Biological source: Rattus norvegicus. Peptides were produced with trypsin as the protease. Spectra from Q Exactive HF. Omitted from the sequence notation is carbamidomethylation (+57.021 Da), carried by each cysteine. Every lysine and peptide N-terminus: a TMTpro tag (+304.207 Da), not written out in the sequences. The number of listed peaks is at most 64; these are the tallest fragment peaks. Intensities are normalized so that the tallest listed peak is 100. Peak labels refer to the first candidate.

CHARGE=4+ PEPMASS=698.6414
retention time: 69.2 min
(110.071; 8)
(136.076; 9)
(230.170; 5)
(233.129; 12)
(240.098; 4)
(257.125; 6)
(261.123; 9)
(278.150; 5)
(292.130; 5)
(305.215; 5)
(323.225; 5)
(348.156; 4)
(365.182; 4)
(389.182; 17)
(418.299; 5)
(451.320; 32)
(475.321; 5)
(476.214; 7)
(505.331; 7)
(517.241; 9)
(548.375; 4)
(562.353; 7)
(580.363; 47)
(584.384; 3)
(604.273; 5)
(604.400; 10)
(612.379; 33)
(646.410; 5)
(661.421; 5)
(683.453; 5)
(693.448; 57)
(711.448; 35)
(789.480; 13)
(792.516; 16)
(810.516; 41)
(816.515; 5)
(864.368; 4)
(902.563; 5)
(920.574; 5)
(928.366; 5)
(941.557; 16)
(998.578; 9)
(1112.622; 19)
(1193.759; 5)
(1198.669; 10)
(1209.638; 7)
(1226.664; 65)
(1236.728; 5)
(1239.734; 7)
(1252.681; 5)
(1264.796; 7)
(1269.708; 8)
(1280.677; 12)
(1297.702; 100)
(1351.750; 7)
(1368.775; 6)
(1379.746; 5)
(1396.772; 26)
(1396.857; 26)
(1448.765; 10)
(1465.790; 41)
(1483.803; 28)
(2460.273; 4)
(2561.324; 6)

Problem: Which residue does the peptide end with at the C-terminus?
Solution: K (lysine).

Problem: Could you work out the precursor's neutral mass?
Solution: From (m/z − 1.00728) × 4 we get 2790.536 Da.

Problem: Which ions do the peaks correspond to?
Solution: y1 +K 451.32; y2 +E 580.36; y3 +I 693.45; y4 +V 792.52; y5 +Q 920.57; b1 +L 418.30; b2 +G 475.32; b3 +H 612.38; b4 +V 711.45; b5 +V 810.52; b6 +M 941.56; b7 +G 998.58; b8 +N 1112.62; b9 +N 1226.66; b10 +A 1297.70; b11 +V 1396.77; b12 +S 1483.80; y2-H2O 562.35; y5-H2O 902.56; b9-NH3 1209.64; b10-NH3 1280.68; b11-NH3 1379.75; b12-H2O 1465.79; a3 584.38; a4 683.45; a9 1198.67; a10 1269.71; a11 1368.78; PY-CO internal 233.13; QQ internal 257.13; PY internal 261.12; YQ internal 292.13; SPY internal 348.16; PYQ internal 389.18; SPYQ internal 476.21; PYQQ internal 517.24; imm(H) 110.07; imm(Y) 136.08; whole tag 305.22

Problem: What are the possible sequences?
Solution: LGHVVMGNNAVSPYQQVIEK (confident)

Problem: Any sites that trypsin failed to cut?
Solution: Count: 0.

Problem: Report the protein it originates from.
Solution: Eukaryotic translation initiation factor 3 subunit E (Eif3e, Q641X8), residues 388 to 407 (other genes whose proteins hold it: 1).

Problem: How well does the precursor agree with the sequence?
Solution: The calculated m/z equals 698.6410; accordingly, the error equals +0.6 ppm.